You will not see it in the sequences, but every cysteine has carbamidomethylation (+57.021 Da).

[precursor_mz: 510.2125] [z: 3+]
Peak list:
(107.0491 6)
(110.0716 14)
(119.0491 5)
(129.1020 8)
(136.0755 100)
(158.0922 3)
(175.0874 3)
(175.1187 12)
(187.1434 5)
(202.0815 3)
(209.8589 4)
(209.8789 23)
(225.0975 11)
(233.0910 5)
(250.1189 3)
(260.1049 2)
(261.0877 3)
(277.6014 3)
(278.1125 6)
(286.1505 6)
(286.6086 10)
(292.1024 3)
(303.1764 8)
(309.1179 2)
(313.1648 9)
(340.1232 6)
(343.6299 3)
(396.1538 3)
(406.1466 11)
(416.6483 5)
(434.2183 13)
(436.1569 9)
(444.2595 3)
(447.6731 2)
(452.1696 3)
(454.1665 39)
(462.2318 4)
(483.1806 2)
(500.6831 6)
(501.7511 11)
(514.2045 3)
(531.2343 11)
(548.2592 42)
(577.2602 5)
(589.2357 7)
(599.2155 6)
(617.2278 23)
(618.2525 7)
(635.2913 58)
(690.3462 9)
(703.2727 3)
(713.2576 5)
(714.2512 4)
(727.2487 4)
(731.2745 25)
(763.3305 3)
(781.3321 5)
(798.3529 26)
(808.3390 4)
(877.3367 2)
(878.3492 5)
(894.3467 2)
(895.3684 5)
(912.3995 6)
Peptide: HSN[+0.9840]NYNYSNMQR
Posterior probability: 0.80
Alternatives: HSNN[+0.9840]YNYSNMQR (confidence 0.20)
The doubt is over which residue is modified.
Annotated peaks for the first candidate:
Imm-H	110.07
Imm-Y	136.08
y1-17	158.09
y1	175.12
internal-SN	202.08
b2	225.10
internal-NY-28	250.12
internal-MQ	260.10
internal-NY	278.11
y2-17	286.15
y2	303.18
b5(2+)	309.12
b3	340.12
y3	434.22
b4-18	436.16
b7(2+)	447.67
b4	454.17
y4-17	531.23
y4	548.26
a5	589.24
b5-18	599.22
b5	617.23
y5	635.29
a6	703.27
b6-18	713.26
b6-17	714.25
b6	731.27
y6-17	781.33
y6	798.35
y7-17	895.37
y7	912.40

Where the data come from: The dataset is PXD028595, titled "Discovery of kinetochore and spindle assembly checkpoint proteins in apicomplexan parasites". Organism: Plasmodium berghei anka. Recorded for this sample: strain: ANKA; extract: immunoprecipitation (on-bead digest). Instrument = Q Exactive HF.